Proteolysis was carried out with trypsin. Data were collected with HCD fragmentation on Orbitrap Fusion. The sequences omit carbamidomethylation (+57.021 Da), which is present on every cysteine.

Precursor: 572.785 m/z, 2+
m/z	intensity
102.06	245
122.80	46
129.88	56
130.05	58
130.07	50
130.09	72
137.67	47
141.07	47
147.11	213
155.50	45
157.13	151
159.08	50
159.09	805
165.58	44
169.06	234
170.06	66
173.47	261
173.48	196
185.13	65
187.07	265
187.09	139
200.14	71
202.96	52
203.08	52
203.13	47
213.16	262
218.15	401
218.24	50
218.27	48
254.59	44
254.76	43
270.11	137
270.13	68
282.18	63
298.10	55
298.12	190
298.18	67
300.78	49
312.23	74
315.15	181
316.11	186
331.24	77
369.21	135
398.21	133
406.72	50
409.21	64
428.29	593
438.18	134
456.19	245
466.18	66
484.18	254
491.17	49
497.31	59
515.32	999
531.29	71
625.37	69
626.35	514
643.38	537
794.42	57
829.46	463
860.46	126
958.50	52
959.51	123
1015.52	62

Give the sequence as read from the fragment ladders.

The uncharged mass of the precursor at m/z 572.785 (2+) is 1143.555 Da.

y-ion ladder, read starting at the C-terminus, from H2O plus a proton (19.018):
y1 147.11: +128.09 = K
y2 218.15: +71.04 = A
y3 331.24: +113.09 = L/I
y4 428.29: +97.05 = P
y5 515.32: +87.03 = S
y6 643.38: +128.06 = Q
y7 829.46: +186.08 = W
y8 958.50: +129.04 = E
y9 1015.52: +57.02 = G
Taking the last y ion from MH+ leaves 129.04 = E

The b-ion series, read from the N-terminus, with a start of 1.007 (one proton):
b? 187.07: +186.06 = tentatively W, or A + D, or E + G, order unknown
b? 316.11: +129.04 = E

Assigned peptide EGEWQSPIAK, theoretical mass 1143.556 Da. The steps do not tell L from I, so the letters chosen there are not shown by the ladders.

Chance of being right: 99%
Peak annotations: y1 +K (147.11), y2 +A (218.15), y3 +I (331.24), y4 +P (428.29), y5 +S (515.32), y6 +Q (643.38), y7 +W (829.46), y8 +E (958.50), y9 +G (1015.52), b2 +EG (187.07), b3 +E (316.11), y1-NH3 (130.09), y2-H2O (200.14), y5-H2O (497.31), y6-H2O (625.37), y6-NH3 (626.35), y7-NH3 2+ (406.72), b2-H2O (169.06), b3-H2O (298.10), b4-H2O (484.18), a1 (102.06), a2 (159.08), internal IA-CO (157.13), internal IA (185.13), internal PIA (282.18), internal SPI (298.18), internal WQ (315.15), internal SPIA (369.21), Imm-W (159.09)